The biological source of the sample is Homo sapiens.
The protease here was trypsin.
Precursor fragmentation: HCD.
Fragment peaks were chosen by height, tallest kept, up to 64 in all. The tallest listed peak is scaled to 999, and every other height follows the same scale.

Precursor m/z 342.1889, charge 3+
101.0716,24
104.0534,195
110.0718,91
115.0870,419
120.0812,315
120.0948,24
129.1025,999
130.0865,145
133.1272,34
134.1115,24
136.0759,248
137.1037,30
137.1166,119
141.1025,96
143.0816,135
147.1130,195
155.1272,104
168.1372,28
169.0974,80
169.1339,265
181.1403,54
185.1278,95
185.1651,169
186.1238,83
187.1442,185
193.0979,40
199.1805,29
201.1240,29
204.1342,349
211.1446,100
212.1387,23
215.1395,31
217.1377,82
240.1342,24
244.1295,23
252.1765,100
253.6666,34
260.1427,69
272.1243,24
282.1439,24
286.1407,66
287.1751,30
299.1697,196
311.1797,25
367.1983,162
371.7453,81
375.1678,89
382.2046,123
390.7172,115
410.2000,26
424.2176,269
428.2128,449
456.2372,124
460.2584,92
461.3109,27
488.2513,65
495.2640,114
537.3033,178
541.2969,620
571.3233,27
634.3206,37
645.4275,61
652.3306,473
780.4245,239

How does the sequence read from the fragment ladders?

The precursor ion (m/z 342.1889, charge 3+) has a neutral mass of 1023.545 Da.

Here is the y series, read from the C-terminus and starting from water plus a proton (19.018):
y1 147.1130: +128.0952 = K
y2 204.1342: +57.0212 = G
y3 367.1983: +163.0641 = Y
y4 424.2176: +57.0193 = G
y5 537.3033: +113.0857 = L/I
y6 652.3306: +115.0273 = D
y7 780.4245: +128.0939 = K
Subtract the last y ion from the whole peptide (MH+): 244.13 = a mass that would fit F + P, or L/I + M

From these steps alone: <gap 244.13>KDLGYGK. Leu and Ile weigh the same, so both are written L.

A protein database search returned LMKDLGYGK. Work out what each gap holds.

244.13: LM, 244.125 by calculation
The peptide's calculated mass is 1023.542 Da.

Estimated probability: 99%
Peak annotations: y1 147.11; y2 204.13; y3 367.20; y4 424.22; y5 537.30; y6 652.33; y7 780.42; y7²⁺ 390.72; y8²⁺ 456.24; b4 488.25; y1-H2O 129.10; y1-NH3 130.09; y2-H2O 186.12; y6-H2O 634.32; y7-NH3²⁺ 382.20; a2 217.14; a4 460.26; internal-DLG 286.14; internal-MKD 375.17; M immonium 104.05; Y immonium 136.08